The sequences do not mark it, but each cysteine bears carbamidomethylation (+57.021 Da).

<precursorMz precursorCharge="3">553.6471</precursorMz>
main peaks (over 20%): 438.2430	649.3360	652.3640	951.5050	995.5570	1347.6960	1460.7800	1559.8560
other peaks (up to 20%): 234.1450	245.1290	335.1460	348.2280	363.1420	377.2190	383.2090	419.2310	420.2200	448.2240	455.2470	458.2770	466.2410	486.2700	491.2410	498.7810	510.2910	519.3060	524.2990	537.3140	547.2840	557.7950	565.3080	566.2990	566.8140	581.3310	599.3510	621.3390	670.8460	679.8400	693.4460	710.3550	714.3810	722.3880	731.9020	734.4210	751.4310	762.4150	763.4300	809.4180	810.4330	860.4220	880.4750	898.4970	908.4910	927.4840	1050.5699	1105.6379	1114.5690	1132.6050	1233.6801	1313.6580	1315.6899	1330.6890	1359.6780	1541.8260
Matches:
- VVLNTHPFVAAYLSK (0.99)
PTMs: none
Precursor mass error: +0.2 ppm
Backbone bonds with an ion: 12 of 14
Observed mass: 1657.919 Da
Order not fixed by the main ion series: Y12-L13, S14-K15
Identified fragments: 234.1450 y_2, 510.2910 y_4, 581.3310 y_5, 652.3640 y_6, 751.4310 y_7, 898.4970 y_8, 995.5570 y_9, 1132.6050 y_10, 566.8140 y_10²⁺, 1233.6801 y_11, 1347.6960 y_12, 1460.7800 y_13, 1559.8560 y_14, 908.4910 b_8, 734.4210 y_7-NH3, 557.7950 y_10-H2O²⁺, 1330.6890 y_12-NH3, 722.3880 y_13-NH3²⁺, 1541.8260 y_14-H2O, 245.1290 PF internal, 419.2310 AAYL internal, 466.2410 LNTH internal, 486.2700 PFVAA internal, 649.3360 PFVAAY internal

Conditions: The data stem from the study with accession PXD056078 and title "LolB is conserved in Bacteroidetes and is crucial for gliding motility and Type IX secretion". The material is from Flavobacterium johnsoniae. The digesting enzyme was trypsin. The peptides were measured on timsTOF Pro.